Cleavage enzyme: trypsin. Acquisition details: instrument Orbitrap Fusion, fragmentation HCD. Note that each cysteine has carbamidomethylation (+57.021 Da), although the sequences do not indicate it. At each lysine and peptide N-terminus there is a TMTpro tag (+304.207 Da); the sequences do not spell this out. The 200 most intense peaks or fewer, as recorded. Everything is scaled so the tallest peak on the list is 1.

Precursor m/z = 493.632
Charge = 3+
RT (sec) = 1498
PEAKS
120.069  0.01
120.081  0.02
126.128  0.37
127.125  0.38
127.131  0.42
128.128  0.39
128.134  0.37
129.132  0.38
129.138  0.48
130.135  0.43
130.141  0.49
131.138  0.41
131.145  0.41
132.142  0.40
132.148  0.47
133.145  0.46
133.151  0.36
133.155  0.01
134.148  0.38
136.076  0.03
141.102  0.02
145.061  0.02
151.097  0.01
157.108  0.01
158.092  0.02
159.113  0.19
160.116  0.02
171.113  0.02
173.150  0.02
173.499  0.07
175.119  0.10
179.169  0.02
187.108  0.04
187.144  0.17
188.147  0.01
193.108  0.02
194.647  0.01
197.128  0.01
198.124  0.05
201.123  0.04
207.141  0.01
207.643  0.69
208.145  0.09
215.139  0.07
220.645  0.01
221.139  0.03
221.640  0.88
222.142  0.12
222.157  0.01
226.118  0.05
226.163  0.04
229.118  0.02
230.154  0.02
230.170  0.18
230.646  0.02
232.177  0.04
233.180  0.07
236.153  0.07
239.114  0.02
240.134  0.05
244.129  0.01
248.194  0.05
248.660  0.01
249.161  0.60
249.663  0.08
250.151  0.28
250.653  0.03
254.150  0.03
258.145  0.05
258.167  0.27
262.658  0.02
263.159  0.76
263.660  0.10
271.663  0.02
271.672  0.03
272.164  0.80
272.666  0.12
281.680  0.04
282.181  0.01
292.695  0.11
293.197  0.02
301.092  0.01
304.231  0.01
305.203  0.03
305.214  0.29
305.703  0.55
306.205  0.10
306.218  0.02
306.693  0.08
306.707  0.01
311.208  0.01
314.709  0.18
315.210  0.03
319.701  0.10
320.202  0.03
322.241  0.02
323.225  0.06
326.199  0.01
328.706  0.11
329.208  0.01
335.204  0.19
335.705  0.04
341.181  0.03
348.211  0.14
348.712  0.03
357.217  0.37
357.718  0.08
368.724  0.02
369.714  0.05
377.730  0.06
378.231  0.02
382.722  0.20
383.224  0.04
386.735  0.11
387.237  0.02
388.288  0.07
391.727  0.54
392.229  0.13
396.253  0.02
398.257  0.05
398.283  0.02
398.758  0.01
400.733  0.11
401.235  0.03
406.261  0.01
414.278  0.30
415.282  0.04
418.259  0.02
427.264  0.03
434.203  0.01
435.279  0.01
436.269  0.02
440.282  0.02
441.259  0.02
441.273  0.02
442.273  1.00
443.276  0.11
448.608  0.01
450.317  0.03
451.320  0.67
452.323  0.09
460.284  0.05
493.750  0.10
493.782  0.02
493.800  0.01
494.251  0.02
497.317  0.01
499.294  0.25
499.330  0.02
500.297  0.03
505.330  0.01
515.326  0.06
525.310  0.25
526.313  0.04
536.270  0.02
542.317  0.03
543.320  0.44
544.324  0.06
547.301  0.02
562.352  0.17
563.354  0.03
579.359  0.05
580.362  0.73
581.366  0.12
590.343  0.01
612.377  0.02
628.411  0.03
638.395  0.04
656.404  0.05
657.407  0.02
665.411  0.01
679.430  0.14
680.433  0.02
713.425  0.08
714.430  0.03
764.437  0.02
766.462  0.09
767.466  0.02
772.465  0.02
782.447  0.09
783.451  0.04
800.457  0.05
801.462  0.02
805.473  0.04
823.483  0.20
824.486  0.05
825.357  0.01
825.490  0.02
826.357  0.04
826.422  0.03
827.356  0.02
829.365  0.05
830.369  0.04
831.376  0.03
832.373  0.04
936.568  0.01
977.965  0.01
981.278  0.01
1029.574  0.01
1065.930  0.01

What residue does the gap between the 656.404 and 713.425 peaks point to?
The spacing comes out at 57.021. That corresponds to glycine (G), residue mass 57.021.

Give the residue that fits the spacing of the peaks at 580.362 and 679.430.
The separation is 99.068, consistent with valine (V) at residue mass 99.068.

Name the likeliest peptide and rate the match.
HTLGSVEK 99%

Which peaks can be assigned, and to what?
451.320 -> y1 | 226.163 -> y1++ | 580.362 -> y2 | 679.430 -> y3 | 766.462 -> y4 | 823.483 -> y5 | 936.568 -> y6 | 442.273 -> b1 | 221.640 -> b1++ | 543.320 -> b2 | 272.164 -> b2++ | 656.404 -> b3 | 328.706 -> b3++ | 713.425 -> b4 | 357.217 -> b4++ | 800.457 -> b5 | 400.733 -> b5++ | 562.352 -> y2-H2O | 281.680 -> y2-H2O++ | 805.473 -> y5-H2O | 525.310 -> b2-H2O | 263.159 -> b2-H2O++ | 638.395 -> b3-H2O | 319.701 -> b3-H2O++ | 348.211 -> b4-H2O++ | 782.447 -> b5-H2O | 391.727 -> b5-H2O++ | 441.259 -> b6-H2O++ | 414.278 -> a1 | 515.326 -> a2 | 628.411 -> a3 | 772.465 -> a5 | 145.061 -> internal GS | 159.113 -> internal SV-CO | 171.113 -> internal LG | 187.108 -> internal SV | 187.144 -> internal TL-CO | 197.128 -> internal TL-H2O | 201.123 -> internal VE-CO | 215.139 -> internal TL | 226.118 -> internal GSV-H2O | 229.118 -> internal VE | 240.134 -> internal LGS-H2O | 244.129 -> internal GSV | 258.145 -> internal LGS | 305.214 -> whole tag | 126.128 -> reporter ion | 127.125 -> reporter ion | 127.131 -> reporter ion | 128.128 -> reporter ion | 128.134 -> reporter ion | 129.132 -> reporter ion | 129.138 -> reporter ion | 130.135 -> reporter ion | 130.141 -> reporter ion | 131.138 -> reporter ion | 131.145 -> reporter ion | 132.142 -> reporter ion | 132.148 -> reporter ion | 133.145 -> reporter ion | 133.151 -> reporter ion | 133.155 -> reporter ion | 134.148 -> reporter ion | 160.116 -> internal SV-CO iso1 | 188.147 -> internal TL-CO iso1 | 222.142 -> b1++ iso1 | 263.660 -> b2-H2O++ iso1 | 272.666 -> b2++ iso1 | 282.181 -> y2-H2O++ iso1 | 306.218 -> whole tag iso1 | 320.202 -> b3-H2O++ iso1 | 329.208 -> b3++ iso1 | 348.712 -> b4-H2O++ iso1 | 357.718 -> b4++ iso1 | 392.229 -> b5-H2O++ iso1 | 401.235 -> b5++ iso1 | 415.282 -> a1 iso1 | 443.276 -> b1 iso1 | 452.323 -> y1 iso1 | 526.313 -> b2-H2O iso1 | 544.324 -> b2 iso1 | 563.354 -> y2-H2O iso1 | 581.366 -> y2 iso1 | 657.407 -> b3 iso1 | 680.433 -> y3 iso1 | 714.430 -> b4 iso1 | 767.466 -> y4 iso1 | 783.451 -> b5-H2O iso1 | 801.462 -> b5 iso1 | 824.486 -> y5 iso1 | 825.490 -> y5 iso2

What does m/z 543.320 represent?
The peak at m/z 543.320 is assigned to b2, which represents the first 2 residues (HT), charge 1+.

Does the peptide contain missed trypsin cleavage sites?
No.

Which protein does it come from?
TBC1 domain family, member 10b (Predicted) (Tbc1d10b, A6I9M3), residues 545 to 552.